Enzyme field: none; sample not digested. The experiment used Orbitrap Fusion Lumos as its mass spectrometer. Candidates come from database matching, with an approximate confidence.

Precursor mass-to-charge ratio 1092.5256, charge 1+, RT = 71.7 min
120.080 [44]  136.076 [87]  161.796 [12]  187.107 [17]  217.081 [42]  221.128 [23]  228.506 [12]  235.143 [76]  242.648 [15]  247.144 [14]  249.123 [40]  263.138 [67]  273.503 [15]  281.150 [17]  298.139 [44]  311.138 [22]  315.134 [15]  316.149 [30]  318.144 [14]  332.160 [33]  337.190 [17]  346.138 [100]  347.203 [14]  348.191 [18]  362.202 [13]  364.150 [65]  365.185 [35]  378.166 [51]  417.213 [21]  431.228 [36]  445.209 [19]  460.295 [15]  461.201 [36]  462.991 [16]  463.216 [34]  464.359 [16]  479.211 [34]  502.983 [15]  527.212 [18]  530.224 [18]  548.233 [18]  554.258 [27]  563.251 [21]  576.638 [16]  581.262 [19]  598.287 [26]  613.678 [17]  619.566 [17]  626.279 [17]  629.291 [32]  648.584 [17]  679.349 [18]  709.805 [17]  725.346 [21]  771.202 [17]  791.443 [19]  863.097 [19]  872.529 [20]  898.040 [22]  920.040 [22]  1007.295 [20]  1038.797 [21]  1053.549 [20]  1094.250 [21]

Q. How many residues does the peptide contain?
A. 9 amino acid residues.

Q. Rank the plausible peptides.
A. YVDTFVSVY (almost certain)

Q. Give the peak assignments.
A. F immonium (120.080) | Y immonium (136.076) | a2 (235.143) | b2 (263.138) | y2 (281.150) | internal-VDT-H2O (298.139) | internal-VDT (316.149) | internal-DTF-H2O (346.138) | internal-TFV (348.191) | internal-DTF (364.150) | b3 (378.166) | b4-H2O (461.201) | internal-VDTF (463.216) | b4 (479.211) | a5 (598.287) | b5 (626.279) | b6 (725.346)